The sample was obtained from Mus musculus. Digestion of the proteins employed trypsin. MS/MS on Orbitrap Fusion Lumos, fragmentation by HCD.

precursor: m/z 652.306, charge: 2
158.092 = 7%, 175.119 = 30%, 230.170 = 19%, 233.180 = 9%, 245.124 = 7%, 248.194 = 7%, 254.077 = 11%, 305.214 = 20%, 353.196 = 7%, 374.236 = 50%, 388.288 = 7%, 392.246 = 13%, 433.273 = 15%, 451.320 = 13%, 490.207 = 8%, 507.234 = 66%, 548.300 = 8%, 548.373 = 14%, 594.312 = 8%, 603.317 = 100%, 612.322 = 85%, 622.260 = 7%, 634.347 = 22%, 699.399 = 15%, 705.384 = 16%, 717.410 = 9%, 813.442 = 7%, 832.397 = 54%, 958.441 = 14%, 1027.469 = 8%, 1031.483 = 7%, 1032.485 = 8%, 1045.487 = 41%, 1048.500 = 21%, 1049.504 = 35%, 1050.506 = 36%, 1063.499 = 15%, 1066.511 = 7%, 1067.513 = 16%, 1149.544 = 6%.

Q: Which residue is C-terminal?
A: The residue is arginine (R).

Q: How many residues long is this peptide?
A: Its length is 8 residues.

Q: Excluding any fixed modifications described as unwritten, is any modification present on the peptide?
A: Yes, it has a TMTpro tag on the N-terminus and phosphorylation on S1.

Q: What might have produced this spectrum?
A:
1. [TMTpro]-S[Phospho]PLDNMSR (confidence 99%)

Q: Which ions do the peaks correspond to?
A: 158.092 [y1-NH3+], 175.119 [y1+], 245.124 [y2-NH3+], 305.214 [whole tag], 490.207 [y4-NH3+], 507.234 [y4+], 603.317 [p-H3PO4++], 622.260 [y5+], 699.399 [b4-H3PO4+], 813.442 [b5-H3PO4+], 832.397 [y7+]